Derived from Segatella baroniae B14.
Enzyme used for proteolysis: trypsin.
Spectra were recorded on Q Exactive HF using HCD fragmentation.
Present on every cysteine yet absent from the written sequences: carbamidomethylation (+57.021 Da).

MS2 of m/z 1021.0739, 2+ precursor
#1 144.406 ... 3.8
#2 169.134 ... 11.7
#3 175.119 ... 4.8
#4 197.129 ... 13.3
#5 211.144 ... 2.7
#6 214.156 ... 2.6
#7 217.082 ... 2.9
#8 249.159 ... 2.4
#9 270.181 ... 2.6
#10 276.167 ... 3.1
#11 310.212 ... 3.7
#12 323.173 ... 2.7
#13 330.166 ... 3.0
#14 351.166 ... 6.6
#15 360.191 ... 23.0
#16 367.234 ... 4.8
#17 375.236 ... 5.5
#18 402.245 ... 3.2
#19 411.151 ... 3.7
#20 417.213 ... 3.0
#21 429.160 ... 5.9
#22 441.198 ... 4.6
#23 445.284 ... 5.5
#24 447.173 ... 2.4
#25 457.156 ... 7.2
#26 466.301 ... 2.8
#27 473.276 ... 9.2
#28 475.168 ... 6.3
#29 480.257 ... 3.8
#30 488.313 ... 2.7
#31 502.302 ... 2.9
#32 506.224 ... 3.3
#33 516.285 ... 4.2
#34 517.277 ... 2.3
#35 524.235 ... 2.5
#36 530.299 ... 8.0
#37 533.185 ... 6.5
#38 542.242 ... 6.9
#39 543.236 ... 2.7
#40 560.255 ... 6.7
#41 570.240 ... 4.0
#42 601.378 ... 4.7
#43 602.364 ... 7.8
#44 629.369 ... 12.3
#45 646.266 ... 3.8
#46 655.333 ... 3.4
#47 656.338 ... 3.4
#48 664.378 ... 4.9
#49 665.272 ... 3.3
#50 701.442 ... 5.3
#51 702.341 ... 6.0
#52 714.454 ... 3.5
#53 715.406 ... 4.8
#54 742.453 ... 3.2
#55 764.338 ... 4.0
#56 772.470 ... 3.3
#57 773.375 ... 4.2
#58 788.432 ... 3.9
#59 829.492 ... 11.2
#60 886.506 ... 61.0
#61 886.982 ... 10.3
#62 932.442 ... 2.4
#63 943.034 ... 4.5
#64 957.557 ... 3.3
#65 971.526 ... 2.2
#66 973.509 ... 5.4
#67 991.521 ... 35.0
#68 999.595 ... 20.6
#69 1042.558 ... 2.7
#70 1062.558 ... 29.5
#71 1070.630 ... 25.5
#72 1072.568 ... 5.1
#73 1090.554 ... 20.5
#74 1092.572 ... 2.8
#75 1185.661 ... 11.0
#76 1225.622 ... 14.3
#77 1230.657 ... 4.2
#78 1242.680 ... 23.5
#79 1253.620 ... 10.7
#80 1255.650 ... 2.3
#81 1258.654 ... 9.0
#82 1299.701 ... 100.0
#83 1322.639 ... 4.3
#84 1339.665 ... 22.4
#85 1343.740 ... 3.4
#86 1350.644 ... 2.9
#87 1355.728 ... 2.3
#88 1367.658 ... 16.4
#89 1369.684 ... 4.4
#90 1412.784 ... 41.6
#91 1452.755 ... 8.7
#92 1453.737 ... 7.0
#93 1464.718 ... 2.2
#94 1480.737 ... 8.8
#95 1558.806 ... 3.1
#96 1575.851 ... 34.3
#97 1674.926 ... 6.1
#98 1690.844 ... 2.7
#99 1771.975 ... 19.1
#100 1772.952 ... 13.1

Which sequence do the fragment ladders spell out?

The precursor's neutral mass is 2040.133 Da, given m/z 1021.0739 and charge 2+.

y series, C-terminal end first, starting from the mass of water plus a proton (19.018):
y1 175.119: +156.101 = R
y2 276.167: +101.048 = T
y3 375.236: +99.069 = V
y4 488.313: +113.077 = L/I
y5 602.364: +114.051 = N
y7 772.470: +170.106 = a gap that fits A + V, or G + L/I (order open)
y8 829.492: +57.022 = G
y9 886.506: +57.014 = G
y10 999.595: +113.089 = L/I
y11 1070.630: +71.035 = A
y12 1185.661: +115.031 = D
y13 1242.680: +57.019 = G
y14 1299.701: +57.021 = G
y15 1412.784: +113.083 = L/I
y16 1575.851: +163.067 = Y
y17 1674.926: +99.075 = V
y18 1771.975: +97.049 = P
Final y -> MH+: 269.17 = a gap that fits L/I + R (order open)

The b ladder begins at 1.007 (a proton) and is read from the N-terminus:
b 270.181: +269.174 = a gap that fits L/I + R (order open)
b 367.234: +97.053 = P
b 466.301: +99.067 = V
b 629.369: +163.068 = Y
b 742.453: +113.084 = L/I
b 971.526: +229.073 = a gap that fits D + N (order open)
b 1042.558: +71.032 = A

Together the steps give (269.174 Da)PVYLGGDALGG(170.106 Da)NLVTR, with each open stretch written as its mass. I and L are not distinguished.

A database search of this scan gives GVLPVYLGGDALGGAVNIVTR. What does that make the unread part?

Gap 269.174 -> GVL (269.174)
Gap 170.106 -> AV (170.106)
Calculated mass 2040.137 Da; observed 2040.133 Da.

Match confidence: 0.99
Peak annotations: 1299.701 = y14, 886.506 = y9, 1412.784 = y15, 1575.851 = y16, 1070.630 = y11, 1242.680 = y13, 360.191 = internal PVY, 999.595 = y10, 1771.975 = y18, 197.129 = internal PV, 629.369 = b6, 169.134 = internal PV-CO, 829.492 = y8, 1185.661 = y12, 473.276 = internal LPVY, 530.299 = internal PVYLG, 602.364 = y5, 1674.926 = y17, 375.236 = y3, 175.119 = y1, 367.234 = b4, 943.034 = y19^2, 788.432 = y16^2, 310.212 = internal VLP, 714.454 = a7, 772.470 = y7, 742.453 = b7, 276.167 = y2, 1558.806 = y16-NH3, 466.301 = b5, 1042.558 = b11, 211.144 = internal LP, 488.313 = y4, 270.181 = b3, 971.526 = b10